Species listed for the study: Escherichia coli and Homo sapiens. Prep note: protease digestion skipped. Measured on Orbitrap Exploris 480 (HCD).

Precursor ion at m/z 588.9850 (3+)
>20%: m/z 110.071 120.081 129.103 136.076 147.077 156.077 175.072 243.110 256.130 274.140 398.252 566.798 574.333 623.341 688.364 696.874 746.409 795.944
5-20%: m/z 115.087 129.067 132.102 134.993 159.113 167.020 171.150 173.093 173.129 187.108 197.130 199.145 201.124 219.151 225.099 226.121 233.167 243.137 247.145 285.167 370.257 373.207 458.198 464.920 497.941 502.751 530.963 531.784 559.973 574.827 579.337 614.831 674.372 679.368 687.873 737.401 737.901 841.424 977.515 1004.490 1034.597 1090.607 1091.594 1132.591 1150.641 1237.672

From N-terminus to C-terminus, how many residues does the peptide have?
Peptide length = 15 residues.

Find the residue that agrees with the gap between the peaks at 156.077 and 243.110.
A residue mass of 87.032, that of serine (S), matches the observed gap of 87.033.

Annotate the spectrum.
y1 156.077
y2 243.110
y4 458.198
y8 1004.490
y8^2 502.751
y9 1132.591
y9^2 566.798
y10^2 623.341
y11^2 696.874
y12^2 746.409
y12^3 497.941
y13^2 795.944
y13^3 530.963
y14^3 559.973
b2 175.072
b3 274.140
b4 373.207
y2-H2O 225.099
y10-NH3^2 614.831
y11-H2O^2 687.873
y11-NH3^2 688.364
y12-H2O^2 737.401
y12-NH3^2 737.901
b3-H2O 256.130
a2 147.077
int SV-CO 159.113
int VV-CO 171.150
int SV 187.108
int VV 199.145
int VF-CO 219.151
int VF 247.145
immonium H 110.071
immonium F 120.081
immonium Y 136.076

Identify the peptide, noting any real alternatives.
  SSVVFIKNRLYTNSH (99%)